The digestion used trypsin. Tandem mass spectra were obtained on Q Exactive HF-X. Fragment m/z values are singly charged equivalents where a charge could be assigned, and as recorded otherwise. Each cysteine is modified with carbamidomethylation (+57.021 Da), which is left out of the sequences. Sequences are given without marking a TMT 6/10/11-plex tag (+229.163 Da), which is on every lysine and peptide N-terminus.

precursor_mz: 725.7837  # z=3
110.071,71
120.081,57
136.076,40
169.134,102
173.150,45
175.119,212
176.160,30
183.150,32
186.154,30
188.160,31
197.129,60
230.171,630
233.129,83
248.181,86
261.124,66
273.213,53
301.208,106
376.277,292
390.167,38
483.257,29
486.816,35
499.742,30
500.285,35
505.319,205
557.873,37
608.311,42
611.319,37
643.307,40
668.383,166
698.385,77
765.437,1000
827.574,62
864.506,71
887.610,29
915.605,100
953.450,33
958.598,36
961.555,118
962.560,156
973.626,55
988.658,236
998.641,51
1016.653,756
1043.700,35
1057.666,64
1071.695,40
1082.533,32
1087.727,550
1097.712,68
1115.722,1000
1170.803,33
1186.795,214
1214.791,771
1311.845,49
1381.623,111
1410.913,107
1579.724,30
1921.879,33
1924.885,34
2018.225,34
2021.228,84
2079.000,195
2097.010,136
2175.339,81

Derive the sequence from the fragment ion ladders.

Neutral mass 2174.329 Da (precursor m/z 725.7837, 3+).

y ions in order from the C-terminus, measured from water plus a proton (19.018):
y1 376.277: +357.259 = K(+229.16)
y2 505.319: +129.042 = E
y3 668.383: +163.064 = Y
y4 765.437: +97.054 = P
y5 864.506: +99.069 = V
y6 961.555: +97.049 = P
Intact peptide (MH+) less the final y ion: 1213.78 = a stretch of undetermined residues

b ladder as read from the N-terminus, with a proton (1.007) as the base:
b1 301.208: +300.201 = A with the terminal +229.16
b? 915.605: +614.397 = a stretch of undetermined residues
b? 1016.653: +101.048 = T
b? 1115.722: +99.069 = V
b? 1214.791: +99.069 = V
b? 1311.845: +97.054 = P
b? 1410.913: +99.068 = V

Partial sequence: A[614.397 Da]TVVPVPYEK.

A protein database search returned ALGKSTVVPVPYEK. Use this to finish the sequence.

LGK(tmt)S accounts for the 614.397 gap (calc. 614.395).
Whole peptide: calculated 2174.328 Da, measured 2174.329.

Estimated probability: 99%
Labelled peaks: 136.08 (Y immonium), 169.13 (internal-VP-CO), 197.13 (internal-VP), 230.17 (whole tag), 233.13 (internal-PY-CO), 261.12 (internal-PY), 273.21 (a1), 301.21 (b1), 376.28 (y1), 390.17 (internal-PYE), 505.32 (y2), 668.38 (y3), 765.44 (y4), 864.51 (y5), 887.61 (a5), 915.61 (b5), 961.56 (y6), 988.66 (a6), 998.64 (b6-H2O), 1016.65 (b6), 1087.73 (a7), 1097.71 (b7-H2O), 1115.72 (b7), 1186.80 (a8), 1214.79 (b8), 1311.85 (b9), 1410.91 (b10), 2175.34 (parent)